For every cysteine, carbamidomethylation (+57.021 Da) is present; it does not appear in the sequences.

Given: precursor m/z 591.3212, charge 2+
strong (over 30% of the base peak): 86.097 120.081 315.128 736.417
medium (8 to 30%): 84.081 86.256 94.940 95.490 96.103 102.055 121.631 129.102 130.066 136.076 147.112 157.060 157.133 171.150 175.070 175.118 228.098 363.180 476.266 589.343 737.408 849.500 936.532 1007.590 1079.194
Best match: SSASIFIIGMR (99%)
Chemical formula: C52H88N14O15S
Mass error: +0.4 ppm
Matched intensity: 66%
Bonds covered: 8 of 10
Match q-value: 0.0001
Protein: Pentafunctional AROM polypeptide (ASPBRDRAFT_506980, A0A1L9UP61)
Position in protein: 864-874
Order taken from the database: G9-M10
Explained peaks:
175.118	y1
363.180	y3
476.266	y4
589.343	y5
736.417	y6
849.500	y7
936.532	y8
1007.590	y9
175.070	b2
157.060	b2-18
228.098	b3-18
315.128	b4-18
86.097	Imm-L/I
120.081	Imm-F

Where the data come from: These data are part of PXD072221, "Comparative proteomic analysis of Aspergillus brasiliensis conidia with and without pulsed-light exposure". Sample from Aspergillus brasiliensis CBS 101740. The sample: strain: CBS 101740; material: conidia; treatment: untreated control; dose: 0 J/cm2. Digestion: trypsin. Data acquired on Q Exactive HF.